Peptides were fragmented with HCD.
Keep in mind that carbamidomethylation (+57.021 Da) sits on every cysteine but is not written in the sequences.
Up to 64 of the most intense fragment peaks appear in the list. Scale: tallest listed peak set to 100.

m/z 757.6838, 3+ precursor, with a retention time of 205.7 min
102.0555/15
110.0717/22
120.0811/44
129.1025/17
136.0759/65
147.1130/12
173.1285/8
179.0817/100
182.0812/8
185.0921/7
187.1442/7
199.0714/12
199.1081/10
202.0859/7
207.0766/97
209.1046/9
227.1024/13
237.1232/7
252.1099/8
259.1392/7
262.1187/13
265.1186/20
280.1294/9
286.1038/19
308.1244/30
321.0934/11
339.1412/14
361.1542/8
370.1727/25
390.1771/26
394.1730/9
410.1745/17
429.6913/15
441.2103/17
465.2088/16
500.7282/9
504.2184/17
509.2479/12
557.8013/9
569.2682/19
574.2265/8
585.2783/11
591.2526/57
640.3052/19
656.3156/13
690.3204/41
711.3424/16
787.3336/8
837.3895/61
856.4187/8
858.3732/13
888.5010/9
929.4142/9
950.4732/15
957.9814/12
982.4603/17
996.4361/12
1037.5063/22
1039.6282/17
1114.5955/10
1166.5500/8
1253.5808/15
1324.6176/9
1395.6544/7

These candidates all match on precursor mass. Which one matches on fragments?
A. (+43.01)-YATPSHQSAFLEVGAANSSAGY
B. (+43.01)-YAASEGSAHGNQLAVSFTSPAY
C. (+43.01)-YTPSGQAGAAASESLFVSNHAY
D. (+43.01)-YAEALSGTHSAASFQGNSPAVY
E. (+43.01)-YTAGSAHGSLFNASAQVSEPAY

C, i.e. (+43.01)-YTPSGQAGAAASESLFVSNHAY. Totals of matched b and y ions: 3 for A, 2 for B, 15 for C, 3 for D and 4 for E.

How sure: 0.99
Assigned peaks:
y1: 182.0812
y3: 390.1771
y4: 504.2184
y5: 591.2526
y6: 690.3204
y7: 837.3895
y8: 950.4732
y9: 1037.5063
y10: 1166.5500
y11: 1253.5808
y12: 1324.6176
y13: 1395.6544
y20²⁺: 982.4603
b1: 207.0766
b2: 308.1244
y5-NH3: 574.2265
b8-H2O: 787.3336
b9-H2O: 858.3732
b10-H2O: 929.4142
a1: 179.0817
a2: 280.1294
PS internal: 185.0921
TP internal: 199.1081
HA internal: 209.1046
NH internal: 252.1099
SNH internal: 339.1412
PSGQ internal: 370.1727
PSGQA internal: 441.2103
immonium E: 102.0555
immonium H: 110.0717
immonium F: 120.0811
immonium Y: 136.0759